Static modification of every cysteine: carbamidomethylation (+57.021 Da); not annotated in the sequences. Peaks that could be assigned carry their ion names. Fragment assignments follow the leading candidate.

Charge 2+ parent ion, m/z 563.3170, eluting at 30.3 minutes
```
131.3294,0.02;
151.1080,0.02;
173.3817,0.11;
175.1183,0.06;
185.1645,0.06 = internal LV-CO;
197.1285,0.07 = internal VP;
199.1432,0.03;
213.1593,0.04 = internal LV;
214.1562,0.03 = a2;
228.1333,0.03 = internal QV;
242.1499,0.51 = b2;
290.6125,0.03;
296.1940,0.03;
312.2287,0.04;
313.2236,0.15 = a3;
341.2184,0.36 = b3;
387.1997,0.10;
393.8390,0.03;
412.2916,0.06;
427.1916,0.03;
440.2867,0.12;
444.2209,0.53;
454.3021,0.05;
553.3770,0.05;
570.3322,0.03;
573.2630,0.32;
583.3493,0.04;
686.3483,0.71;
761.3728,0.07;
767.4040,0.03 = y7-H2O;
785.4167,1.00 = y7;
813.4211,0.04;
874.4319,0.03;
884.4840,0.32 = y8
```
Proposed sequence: LQVGRELVPD
Probability: 60%
Lower-ranked matches: none found

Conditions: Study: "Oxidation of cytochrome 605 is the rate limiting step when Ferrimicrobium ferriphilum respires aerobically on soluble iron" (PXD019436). The material is from Ferrimicrobium acidiphilum DSM 19497. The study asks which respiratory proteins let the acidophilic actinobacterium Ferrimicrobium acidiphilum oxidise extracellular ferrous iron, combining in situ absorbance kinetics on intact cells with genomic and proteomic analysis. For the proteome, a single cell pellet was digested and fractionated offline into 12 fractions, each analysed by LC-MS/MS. Recorded for this sample: strain: DSM 19497; material: cells. Proteins were subjected to digestion with trypsin. Acquired on Orbitrap Fusion with HCD.